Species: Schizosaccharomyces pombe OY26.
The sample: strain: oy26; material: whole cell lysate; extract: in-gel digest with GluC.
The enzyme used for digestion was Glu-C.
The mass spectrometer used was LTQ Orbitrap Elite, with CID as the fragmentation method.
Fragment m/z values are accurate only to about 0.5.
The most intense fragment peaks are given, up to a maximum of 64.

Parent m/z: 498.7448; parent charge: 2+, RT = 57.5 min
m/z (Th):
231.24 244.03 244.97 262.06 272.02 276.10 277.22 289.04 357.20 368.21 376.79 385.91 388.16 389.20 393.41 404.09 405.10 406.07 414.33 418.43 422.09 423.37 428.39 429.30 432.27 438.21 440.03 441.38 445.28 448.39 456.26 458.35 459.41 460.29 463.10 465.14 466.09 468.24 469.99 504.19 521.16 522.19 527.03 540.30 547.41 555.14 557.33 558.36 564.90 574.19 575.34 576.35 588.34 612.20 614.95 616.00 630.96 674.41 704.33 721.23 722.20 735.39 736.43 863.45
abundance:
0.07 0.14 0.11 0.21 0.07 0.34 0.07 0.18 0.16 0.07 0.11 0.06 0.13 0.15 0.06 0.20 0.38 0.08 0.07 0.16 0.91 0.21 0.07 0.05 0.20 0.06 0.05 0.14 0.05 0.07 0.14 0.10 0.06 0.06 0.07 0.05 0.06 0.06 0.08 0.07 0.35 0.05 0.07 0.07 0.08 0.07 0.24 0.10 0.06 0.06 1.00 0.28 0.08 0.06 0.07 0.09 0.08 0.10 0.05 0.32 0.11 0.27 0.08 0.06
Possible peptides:
#1 FKSIVC(cam)QD (near certain, 99%)
Mods: carbamidomethylation on C6; Monoisotopic mass: 995.4746 Da; Bonds covered: 5 of 7; Organism: Schizosaccharomyces pombe; Residues whose order the peaks leave open: F1-K2, S3-I4
Marked peaks: {"244.03": "y2-H2O", "262.06": "y2", "276.10": "b2", "404.09": "y3-H2O", "405.10": "y3-NH3", "406.07": "y3-NH3 M+1", "422.09": "y3", "432.27": "b7 2+", "504.19": "y4-NH3", "521.16": "y4", "522.19": "y4 M+1", "557.33": "b5-H2O", "558.36": "b5-H2O M+1", "575.34": "b5", "576.35": "b5 M+1", "704.33": "y6-NH3", "721.23": "y6", "722.20": "y6 M+1", "735.39": "b6", "736.43": "b6 M+1", "863.45": "b7"}